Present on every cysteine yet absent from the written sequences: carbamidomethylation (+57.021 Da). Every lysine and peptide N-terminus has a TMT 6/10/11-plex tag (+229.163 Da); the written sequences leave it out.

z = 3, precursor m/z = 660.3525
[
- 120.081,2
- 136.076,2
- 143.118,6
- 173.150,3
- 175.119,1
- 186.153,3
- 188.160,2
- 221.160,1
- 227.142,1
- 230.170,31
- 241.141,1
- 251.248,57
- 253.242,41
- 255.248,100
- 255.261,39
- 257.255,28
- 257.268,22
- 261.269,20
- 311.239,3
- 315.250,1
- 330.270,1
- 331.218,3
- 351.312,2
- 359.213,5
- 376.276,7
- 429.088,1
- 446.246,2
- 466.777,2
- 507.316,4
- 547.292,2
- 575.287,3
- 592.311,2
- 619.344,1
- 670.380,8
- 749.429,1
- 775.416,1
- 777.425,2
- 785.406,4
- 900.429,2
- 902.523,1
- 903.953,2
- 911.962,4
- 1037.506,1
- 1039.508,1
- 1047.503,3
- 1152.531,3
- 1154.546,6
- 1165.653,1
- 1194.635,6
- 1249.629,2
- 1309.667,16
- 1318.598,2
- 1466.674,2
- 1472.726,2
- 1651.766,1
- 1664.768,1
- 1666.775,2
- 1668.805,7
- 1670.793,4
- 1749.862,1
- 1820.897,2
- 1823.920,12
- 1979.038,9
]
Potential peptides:
1. ESEKFDDYMK: 90%
Cleavages seen: 9 of 9 | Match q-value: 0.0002 | Taxon: Cyprinodon variegatus | Observed mass: 1978.036 Da | Order not fixed by the main ion series: none
Ions assigned:
whole tag: 230.17
b7: 1309.67
precursor: 1979.04
y3: 670.38
y1: 376.28
b6: 1194.64
b1: 359.21
y2: 507.32
y4: 785.41
b3: 575.29
a1: 331.22
y6: 1047.50
b8: 1472.73
b2: 446.25
y5: 900.43
imm(F): 120.08
a3: 547.29
b4++: 466.78
imm(Y): 136.08

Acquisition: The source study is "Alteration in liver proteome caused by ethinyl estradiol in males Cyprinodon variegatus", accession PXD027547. In terms of species, the sample is from Cyprinodon variegatus. Experimental condition: run type: fraction series; material: liver; sex: male; TMT mix: 5 ethinyl estradiol 100 ng/L pools and 5 solvent control (DMSO) pools; time: 7 days exposure. Enzyme: trypsin. The instrument in this experiment was LTQ Orbitrap Elite.